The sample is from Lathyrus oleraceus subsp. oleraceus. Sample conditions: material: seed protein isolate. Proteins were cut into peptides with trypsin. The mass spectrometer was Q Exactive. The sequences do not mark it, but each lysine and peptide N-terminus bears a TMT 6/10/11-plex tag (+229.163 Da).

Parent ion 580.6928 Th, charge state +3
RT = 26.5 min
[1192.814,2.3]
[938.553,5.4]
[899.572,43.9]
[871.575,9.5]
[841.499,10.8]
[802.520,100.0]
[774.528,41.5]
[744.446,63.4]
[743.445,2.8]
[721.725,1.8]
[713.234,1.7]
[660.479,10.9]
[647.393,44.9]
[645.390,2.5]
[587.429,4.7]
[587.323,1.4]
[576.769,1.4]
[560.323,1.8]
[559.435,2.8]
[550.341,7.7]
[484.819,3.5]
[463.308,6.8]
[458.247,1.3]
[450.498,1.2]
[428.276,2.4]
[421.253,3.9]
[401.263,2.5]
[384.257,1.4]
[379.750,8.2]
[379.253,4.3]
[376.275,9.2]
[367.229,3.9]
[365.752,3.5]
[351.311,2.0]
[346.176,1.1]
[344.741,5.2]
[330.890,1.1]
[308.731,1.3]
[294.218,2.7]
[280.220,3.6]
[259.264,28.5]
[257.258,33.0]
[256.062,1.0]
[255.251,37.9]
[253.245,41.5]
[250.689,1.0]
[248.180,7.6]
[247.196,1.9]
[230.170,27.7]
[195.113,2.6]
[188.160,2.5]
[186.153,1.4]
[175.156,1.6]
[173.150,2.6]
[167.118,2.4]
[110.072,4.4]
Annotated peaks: y1 +K 376.275, y2 +S 463.308, y3 +S 550.341, y4 +P 647.393, y5 +P 744.446, y6 +P 841.499, y6(2+) 421.253, y7 +P 938.553, b1 +K 587.429, b1(2+) 294.218, b2(2+) +T 344.741, b3 +N 802.520, b4 +P 899.572, a1 559.435, a2 660.479, a3 774.528, a4 871.575, internal PP-28 167.118, internal PP 195.113, tag ion 230.170
Candidate sequences:
- KTNPPPPSSK (confident)
Mods: only the fixed ones
Theoretical neutral mass: 1739.0550 Da
From protein: RRM domain-containing protein (KIW84_011376, A0A9D5BER9)
Residues: 218-227
Taxon: Pisum sativum
Neutral mass: 1739.057 Da
Order not shown by the fragments: none